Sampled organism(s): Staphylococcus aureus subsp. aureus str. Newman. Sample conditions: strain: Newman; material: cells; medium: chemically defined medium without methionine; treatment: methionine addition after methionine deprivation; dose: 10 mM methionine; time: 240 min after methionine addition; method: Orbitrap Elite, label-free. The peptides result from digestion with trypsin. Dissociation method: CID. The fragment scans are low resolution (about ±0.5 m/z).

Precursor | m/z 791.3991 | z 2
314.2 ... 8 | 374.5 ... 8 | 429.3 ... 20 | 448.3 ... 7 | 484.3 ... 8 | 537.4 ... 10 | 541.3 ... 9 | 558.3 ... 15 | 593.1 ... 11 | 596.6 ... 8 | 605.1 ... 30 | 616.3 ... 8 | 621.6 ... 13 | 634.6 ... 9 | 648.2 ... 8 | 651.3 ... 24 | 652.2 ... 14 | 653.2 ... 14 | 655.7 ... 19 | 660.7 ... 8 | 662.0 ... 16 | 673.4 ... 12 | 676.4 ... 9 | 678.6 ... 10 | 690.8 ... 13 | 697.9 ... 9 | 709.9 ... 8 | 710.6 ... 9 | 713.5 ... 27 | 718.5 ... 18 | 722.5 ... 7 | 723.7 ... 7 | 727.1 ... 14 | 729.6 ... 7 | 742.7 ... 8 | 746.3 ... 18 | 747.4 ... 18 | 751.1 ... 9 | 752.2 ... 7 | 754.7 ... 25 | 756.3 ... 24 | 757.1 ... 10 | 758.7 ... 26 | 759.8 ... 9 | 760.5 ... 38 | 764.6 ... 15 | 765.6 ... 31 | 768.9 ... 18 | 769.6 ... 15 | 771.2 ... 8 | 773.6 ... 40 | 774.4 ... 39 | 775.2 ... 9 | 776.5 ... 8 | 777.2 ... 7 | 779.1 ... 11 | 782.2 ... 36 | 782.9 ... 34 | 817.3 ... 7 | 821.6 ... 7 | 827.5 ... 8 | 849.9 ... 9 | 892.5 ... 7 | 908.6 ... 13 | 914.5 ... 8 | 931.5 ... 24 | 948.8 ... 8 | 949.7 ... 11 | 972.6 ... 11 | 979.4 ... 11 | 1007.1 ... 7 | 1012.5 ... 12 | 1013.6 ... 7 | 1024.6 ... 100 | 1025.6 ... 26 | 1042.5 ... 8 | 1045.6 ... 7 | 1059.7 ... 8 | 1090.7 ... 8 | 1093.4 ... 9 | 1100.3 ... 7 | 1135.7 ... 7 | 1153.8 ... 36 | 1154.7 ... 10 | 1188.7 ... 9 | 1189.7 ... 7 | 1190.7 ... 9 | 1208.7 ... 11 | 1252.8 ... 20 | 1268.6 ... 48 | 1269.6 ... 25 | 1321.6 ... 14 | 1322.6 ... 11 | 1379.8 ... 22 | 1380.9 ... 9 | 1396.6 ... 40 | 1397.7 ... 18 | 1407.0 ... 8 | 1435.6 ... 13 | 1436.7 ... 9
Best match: [+57.0215]-KQDEPYLNYNLK
Chance of being right: 50%
Competing matches: K[+57.0215]QDEPYLNYNLK [25%]
The site of the modification is ambiguous.
Assigned peaks for the first candidate:
b2 314.2
b3 429.3
y4 537.4
b4-NH3 541.3
b4 558.3
y5 651.3
y6 764.6
p-H2O^2+ 782.2
b7-NH3 914.5
b7 931.5
y8 1024.6
y8 M+1 1025.6
b8 1045.6
y9-H2O 1135.7
y9 1153.8
y9 M+1 1154.7
b9-H2O 1190.7
b9 1208.7
y10 1268.6
y10 M+1 1269.6
y11 1396.6
y11 M+1 1397.7
b11 1435.6
b11 M+1 1436.7